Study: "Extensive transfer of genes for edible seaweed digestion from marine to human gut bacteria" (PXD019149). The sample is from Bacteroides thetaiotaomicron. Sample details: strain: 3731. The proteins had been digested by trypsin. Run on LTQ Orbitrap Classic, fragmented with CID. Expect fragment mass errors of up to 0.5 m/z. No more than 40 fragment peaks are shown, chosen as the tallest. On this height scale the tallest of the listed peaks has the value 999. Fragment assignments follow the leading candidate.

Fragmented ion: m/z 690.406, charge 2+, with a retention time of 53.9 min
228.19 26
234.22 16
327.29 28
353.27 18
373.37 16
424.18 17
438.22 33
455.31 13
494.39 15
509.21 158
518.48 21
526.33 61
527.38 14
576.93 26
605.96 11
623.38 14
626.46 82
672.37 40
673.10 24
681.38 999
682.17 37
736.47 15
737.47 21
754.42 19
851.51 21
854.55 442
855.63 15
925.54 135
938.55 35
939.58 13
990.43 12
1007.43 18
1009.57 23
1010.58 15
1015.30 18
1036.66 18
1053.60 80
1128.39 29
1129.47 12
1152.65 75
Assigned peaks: 681.38 = prec-H2O^2+, 854.55 = y8, 509.21 = b5-NH3, 925.54 = y9, 626.46 = y6, 1053.60 = y10, 1152.65 = y11, 526.33 = b5, 438.22 = b4-NH3, 327.29 = b3, 228.19 = b2, 576.93 = y11^2+, 737.47 = b7-NH3, 851.51 = b8, 754.42 = b7, 855.63 = y8 iso1, 527.38 = b5 iso1, 623.38 = b6
Peptide matches:
#1 QVVQAPMPGVILK [almost certain]
PTMs: none
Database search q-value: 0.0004
Residues the ladder does not order: Q1-V2, G9-K13